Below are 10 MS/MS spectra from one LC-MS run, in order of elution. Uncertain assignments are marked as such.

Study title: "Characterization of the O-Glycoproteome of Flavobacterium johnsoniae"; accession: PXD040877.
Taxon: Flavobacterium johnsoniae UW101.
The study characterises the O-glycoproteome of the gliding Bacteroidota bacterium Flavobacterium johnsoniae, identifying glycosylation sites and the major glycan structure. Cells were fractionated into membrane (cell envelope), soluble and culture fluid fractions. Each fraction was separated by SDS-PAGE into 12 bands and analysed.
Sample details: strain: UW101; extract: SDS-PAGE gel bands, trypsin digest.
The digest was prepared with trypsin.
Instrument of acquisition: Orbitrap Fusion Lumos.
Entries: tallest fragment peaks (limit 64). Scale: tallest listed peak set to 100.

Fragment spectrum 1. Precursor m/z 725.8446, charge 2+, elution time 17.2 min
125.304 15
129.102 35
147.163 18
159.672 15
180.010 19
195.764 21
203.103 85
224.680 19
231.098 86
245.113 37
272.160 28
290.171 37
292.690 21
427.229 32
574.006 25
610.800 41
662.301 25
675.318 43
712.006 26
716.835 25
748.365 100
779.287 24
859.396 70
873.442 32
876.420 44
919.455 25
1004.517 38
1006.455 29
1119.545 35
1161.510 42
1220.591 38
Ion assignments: y_2 = 290.171, y_3 = 427.229, y_6 = 748.365, y_7 = 876.420, y_8 = 1004.517, y_9 = 1119.545, y_10 = 1220.591, y_10^2 = 610.800, y_11^2 = 675.318, b_2 = 231.098, b_10 = 1161.510, y_1-H2O = 129.102, y_2-H2O = 272.160, y_7-NH3 = 859.396, b_9-H2O = 1006.455, a_2 = 203.103, prec-H2O^2 = 716.835
Interpretation: TETDKQGYTHE(+14.02)K, high, 90%
Error: +0.7 ppm | Bonds covered: 8 of 11

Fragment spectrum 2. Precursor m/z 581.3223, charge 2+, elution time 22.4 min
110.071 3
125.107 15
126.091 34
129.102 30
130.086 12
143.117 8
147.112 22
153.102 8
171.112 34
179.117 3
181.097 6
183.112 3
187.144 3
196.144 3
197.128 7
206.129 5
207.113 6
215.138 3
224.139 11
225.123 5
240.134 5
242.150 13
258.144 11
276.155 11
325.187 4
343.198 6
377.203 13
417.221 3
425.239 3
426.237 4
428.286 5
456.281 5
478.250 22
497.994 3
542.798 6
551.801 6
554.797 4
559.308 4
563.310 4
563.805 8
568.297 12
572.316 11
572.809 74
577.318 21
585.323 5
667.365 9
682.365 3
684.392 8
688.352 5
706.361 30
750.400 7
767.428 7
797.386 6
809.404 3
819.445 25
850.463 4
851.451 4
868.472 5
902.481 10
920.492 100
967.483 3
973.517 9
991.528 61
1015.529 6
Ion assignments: y_1 = 147.112, y_2 = 276.155, y_3 = 377.203, y_4 = 478.250, y_5 = 577.318, y_6 = 706.361, y_7 = 819.445, y_8 = 920.492, y_9 = 991.528, b_1 = 171.112, b_2 = 242.150, b_3 = 343.198, b_4 = 456.281, b_5 = 585.323, b_6 = 684.392, b_9 = 1015.529, y_1-H2O = 129.102, y_1-NH3 = 130.086, y_2-H2O = 258.144, y_5-H2O = 559.308, y_6-H2O = 688.352, y_8-H2O = 902.481, y_9-H2O = 973.517, b_2-H2O = 224.139, b_2-NH3 = 225.123, b_3-H2O = 325.187, b_5-NH3 = 568.297, b_6-NH3 = 667.365, b_7-H2O = 767.428, b_8-H2O = 868.472, a_1 = 143.117, a_4 = 428.286, prec-H2O^2 = 572.316, prec-NH3^2 = 572.809, internal TI-CO = 187.144, internal TI-H2O = 197.128, internal TI = 215.138
Interpretation: (+42.01)-KATIEVTTEK, high, 90%
Error: +1.0 ppm | Bonds covered: 9 of 9

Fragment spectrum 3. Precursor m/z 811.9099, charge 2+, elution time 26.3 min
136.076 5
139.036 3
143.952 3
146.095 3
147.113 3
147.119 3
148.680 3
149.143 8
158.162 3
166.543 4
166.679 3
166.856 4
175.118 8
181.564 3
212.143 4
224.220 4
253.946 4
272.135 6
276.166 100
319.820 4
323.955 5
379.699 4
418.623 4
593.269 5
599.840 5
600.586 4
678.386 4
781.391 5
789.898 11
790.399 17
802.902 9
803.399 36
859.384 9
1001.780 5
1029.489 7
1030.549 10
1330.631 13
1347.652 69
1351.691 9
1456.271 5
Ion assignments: y_1 = 175.118, y_2 = 276.166, y_9 = 1030.549, y_12 = 1351.691, b_2 = 272.135, b_5 = 593.269, b_7 = 803.399, b_12 = 1347.652, b_12-NH3 = 1330.631, prec-H2O^2 = 802.902, immonium Y = 136.076
Interpretation: RDGYTPILTTNDTR, moderate, 80%; alternatively something unlisted, very low, 20%

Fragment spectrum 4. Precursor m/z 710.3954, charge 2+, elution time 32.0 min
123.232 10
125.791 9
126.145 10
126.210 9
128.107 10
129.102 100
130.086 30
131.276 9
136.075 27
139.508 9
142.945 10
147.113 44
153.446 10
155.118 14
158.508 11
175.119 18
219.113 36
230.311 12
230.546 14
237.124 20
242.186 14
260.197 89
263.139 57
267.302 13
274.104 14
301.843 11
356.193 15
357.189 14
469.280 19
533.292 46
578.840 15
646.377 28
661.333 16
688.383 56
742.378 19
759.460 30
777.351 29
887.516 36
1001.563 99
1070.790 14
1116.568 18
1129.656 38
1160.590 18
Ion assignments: y_1 = 147.113, y_2 = 260.197, y_5 = 533.292, y_6 = 646.377, y_7 = 759.460, y_9 = 1001.563, y_10 = 1129.656, b_5 = 661.333, b_10 = 1160.590, y_1-H2O = 129.102, y_1-NH3 = 130.086, y_2-H2O = 242.186, a_2 = 263.139, internal SAD = 274.104, internal NQL = 356.193, internal NQLL = 469.280, immonium Y = 136.075
Interpretation: (+26.02)-TYKNQLLSADIK, high, 85%; alternatively something unlisted, very low, 15%
Error: -0.5 ppm | Bonds covered: 7 of 11

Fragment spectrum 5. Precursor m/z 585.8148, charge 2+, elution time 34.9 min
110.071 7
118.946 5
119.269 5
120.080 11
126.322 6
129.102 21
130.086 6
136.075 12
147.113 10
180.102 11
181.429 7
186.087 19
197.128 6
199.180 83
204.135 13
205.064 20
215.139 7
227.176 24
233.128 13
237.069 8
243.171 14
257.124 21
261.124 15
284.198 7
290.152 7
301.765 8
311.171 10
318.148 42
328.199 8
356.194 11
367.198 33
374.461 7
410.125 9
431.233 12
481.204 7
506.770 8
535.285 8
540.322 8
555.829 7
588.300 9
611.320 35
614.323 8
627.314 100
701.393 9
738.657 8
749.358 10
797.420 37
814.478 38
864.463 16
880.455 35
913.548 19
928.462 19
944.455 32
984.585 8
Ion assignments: y_1 = 147.113, y_2 = 204.135, y_3 = 367.198, y_5 = 627.314, y_7 = 797.420, y_8 = 944.455, b_2 = 227.176, b_4 = 431.233, y_1-H2O = 129.102, y_1-NH3 = 130.086, y_8-CH4SO = 880.455, a_2 = 199.180, internal M(+15.99)G = 205.064, internal IM(+15.99) = 261.124, internal IM(+15.99)G = 318.148, immonium F = 120.080, immonium Y = 136.075
Interpretation: LIM(+15.99)GLP(+15.99)FYGK, moderate, 75%; alternatively something unlisted, very low, 25%

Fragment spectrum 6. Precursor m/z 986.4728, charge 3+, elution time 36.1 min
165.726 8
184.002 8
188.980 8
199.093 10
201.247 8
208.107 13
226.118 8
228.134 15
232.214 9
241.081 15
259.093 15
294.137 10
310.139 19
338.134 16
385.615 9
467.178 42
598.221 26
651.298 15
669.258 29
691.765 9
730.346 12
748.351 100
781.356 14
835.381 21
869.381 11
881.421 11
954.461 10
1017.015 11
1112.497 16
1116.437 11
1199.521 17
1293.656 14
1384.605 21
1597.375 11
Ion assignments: y_5 = 651.298, y_6 = 748.351, y_7 = 835.381, y_10 = 1112.497, y_11 = 1199.521, y_13 = 1384.605, b_2 = 226.118, y_6-H2O = 730.346, b_2-H2O = 208.107, b_3-NH3 = 338.134, b_4-NH3 = 467.178, b_5-NH3 = 598.221, b_6-NH3 = 669.258, b_7-H2O = 781.356, b_12-NH3 = 1293.656, internal EE-H2O = 241.081, internal EE = 259.093, internal PPD = 310.139
Interpretation: QPEEMAIVGNKLYVANSGGYSPPDYEK at M+1, high, 90%
Bonds covered: 7 of 26

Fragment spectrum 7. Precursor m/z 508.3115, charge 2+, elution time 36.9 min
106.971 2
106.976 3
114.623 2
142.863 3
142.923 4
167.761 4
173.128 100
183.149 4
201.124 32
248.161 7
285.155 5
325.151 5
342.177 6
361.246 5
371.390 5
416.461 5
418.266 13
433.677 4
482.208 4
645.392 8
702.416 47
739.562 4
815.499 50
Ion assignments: y_2 = 248.161, y_4 = 418.266, y_6 = 702.416, y_7 = 815.499, y_4-NH3^2 = 201.124
Interpretation: AQLRQAVTK at M+1, moderate, 70%; alternatively something unlisted, very low, 30%

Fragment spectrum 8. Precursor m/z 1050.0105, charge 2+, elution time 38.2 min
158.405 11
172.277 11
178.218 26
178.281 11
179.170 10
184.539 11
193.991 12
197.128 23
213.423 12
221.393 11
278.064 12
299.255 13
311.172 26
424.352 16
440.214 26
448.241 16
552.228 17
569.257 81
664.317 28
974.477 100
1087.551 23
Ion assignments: y_4 = 448.241, y_6 = 664.317, y_9 = 974.477, b_2 = 197.128, b_3 = 311.172, b_4 = 440.214, b_5 = 569.257, b_5-NH3 = 552.228
Interpretation: (+26.02)-LGNEELTNDIPNVSEEATK, low, 40%; alternatively something unlisted, low, 60%

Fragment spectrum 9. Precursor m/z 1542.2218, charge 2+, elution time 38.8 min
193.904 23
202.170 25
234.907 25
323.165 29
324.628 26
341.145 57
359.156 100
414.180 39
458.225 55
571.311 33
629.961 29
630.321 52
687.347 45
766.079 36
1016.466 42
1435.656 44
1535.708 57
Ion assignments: y_6 = 630.321, y_7 = 687.347, y_11 = 1016.466, y_16 = 1535.708, b_3 = 359.156, b_4 = 458.225, b_5 = 571.311, b_3-H2O = 341.145, internal PMNA = 414.180
Interpretation: (+42.01)-TSQVLPMNASYNTVTGPTYGGNTGPGQNSK, low, 40%; alternatively something unlisted, low, 60%

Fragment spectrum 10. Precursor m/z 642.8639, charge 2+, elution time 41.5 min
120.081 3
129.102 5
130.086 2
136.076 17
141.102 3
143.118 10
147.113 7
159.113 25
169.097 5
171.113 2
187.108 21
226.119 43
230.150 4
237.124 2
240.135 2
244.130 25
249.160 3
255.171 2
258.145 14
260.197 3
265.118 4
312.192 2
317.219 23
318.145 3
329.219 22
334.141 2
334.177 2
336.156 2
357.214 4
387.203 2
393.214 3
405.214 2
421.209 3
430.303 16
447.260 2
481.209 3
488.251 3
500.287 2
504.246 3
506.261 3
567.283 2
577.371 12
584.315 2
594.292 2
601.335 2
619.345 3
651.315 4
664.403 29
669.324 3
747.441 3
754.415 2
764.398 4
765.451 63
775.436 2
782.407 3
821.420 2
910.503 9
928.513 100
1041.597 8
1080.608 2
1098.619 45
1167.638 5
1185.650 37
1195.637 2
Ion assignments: y_1 = 147.113, y_2 = 260.197, y_3 = 317.219, y_4 = 430.303, y_5 = 577.371, y_6 = 664.403, y_7 = 765.451, y_8 = 928.513, y_9 = 1041.597, y_10 = 1098.619, y_11 = 1185.650, b_2 = 187.108, b_3 = 244.130, b_4 = 357.214, y_1-H2O = 129.102, y_1-NH3 = 130.086, y_7-H2O = 747.441, y_8-H2O = 910.503, y_10-H2O = 1080.608, y_11-H2O = 1167.638, b_2-H2O = 169.097, b_3-H2O = 226.119, a_2 = 159.113, a_4 = 329.219, internal GL-CO = 143.118, internal GL = 171.113, internal YT-CO = 237.124, internal SGL-H2O = 240.135, internal SGL = 258.145, internal YT = 265.118, internal TSF-H2O = 318.145, internal GLY = 334.177, internal TSF = 336.156, internal SFLG = 405.214, internal SGLY = 421.209, immonium F = 120.081, immonium Y = 136.076
Interpretation: VSGLYTSFLGLK, very high, 99%
Error: +0.6 ppm | Bonds covered: 11 of 11